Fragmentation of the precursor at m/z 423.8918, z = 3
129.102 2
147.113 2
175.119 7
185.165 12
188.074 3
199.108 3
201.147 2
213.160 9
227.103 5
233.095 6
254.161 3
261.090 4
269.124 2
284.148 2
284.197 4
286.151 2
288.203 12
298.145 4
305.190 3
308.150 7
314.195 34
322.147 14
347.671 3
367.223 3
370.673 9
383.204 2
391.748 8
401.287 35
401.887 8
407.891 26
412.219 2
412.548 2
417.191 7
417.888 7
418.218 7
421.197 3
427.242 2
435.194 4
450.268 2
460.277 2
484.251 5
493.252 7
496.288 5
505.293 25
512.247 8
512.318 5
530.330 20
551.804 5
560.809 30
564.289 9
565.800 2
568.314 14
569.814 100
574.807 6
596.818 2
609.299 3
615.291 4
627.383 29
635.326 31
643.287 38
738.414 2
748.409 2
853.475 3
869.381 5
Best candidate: MERPEPELIR (prob. 99%)
PTMs: none | Monoisotopic mass: 1268.6547 Da | Cleavages seen: 8 of 9 | Neutral mass: 1268.654 Da
Identified fragments: {"y1": 175.12, "internal-PE-CO": 199.11, "y3^2+": 201.15, "internal-PE": 227.10, "a2": 233.10, "internal-RP": 254.16, "b2": 261.09, "internal-ER": 286.15, "y2": 288.20, "y5-H2O^2+": 305.19, "y5^2+": 314.20, "b5^2+": 322.15, "b6^2+": 370.67, "internal-ERP": 383.20, "y3": 401.29, "b3": 417.19, "prec-H2O^3+": 417.89, "prec-NH3^3+": 418.22, "y7^2+": 427.24, "b7^2+": 435.19, "y8-H2O^2+": 496.29, "y8^2+": 505.29, "internal-ERPE": 512.25, "y4-H2O": 512.32, "y4": 530.33, "y9-H2O^2+": 560.81, "y9^2+": 569.81, "a5": 615.29, "y5": 627.38, "b5": 643.29, "y6-H2O": 738.41, "y7": 853.48, "b7": 869.38}

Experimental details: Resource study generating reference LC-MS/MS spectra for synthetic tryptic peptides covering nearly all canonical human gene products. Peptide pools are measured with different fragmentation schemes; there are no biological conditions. Conditions of this sample: run type: standard. Fragmentation was carried out by HCD. Source: synthetic peptides.